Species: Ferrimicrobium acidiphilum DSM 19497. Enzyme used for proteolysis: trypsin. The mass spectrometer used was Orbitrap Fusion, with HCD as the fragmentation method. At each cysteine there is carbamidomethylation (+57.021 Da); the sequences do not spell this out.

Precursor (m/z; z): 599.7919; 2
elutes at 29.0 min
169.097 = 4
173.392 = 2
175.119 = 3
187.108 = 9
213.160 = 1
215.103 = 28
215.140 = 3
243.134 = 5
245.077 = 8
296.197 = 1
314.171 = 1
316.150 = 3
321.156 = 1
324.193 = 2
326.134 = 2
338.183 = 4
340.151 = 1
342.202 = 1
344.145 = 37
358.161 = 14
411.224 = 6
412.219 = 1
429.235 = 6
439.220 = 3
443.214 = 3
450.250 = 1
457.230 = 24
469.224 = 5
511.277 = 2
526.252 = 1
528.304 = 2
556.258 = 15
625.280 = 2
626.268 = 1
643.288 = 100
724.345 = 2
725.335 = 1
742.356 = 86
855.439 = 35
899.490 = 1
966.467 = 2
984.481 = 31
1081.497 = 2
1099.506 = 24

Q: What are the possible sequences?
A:
1) VDELVSSMYR	confident

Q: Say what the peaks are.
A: 175.119: y1+, 187.108: a2+, 213.160: int LV, 215.103: b2+, 215.140: int EL-CO, 243.134: int EL, 245.077: int DE, 316.150: a3+, 321.156: y2-NH3+, 324.193: int ELV-H2O, 326.134: b3-H2O+, 338.183: y2+, 340.151: int DEL-H2O, 342.202: int ELV, 344.145: b3+, 358.161: int DEL, 429.235: a4+, 439.220: b4-H2O+, 457.230: b4+, 469.224: y3+, 556.258: y4+, 625.280: y5-H2O+, 643.288: y5+, 724.345: y6-H2O+, 725.335: y6-NH3+, 742.356: y6+, 855.439: y7+, 966.467: y8-H2O+, 984.481: y8+, 1081.497: y9-H2O+, 1099.506: y9+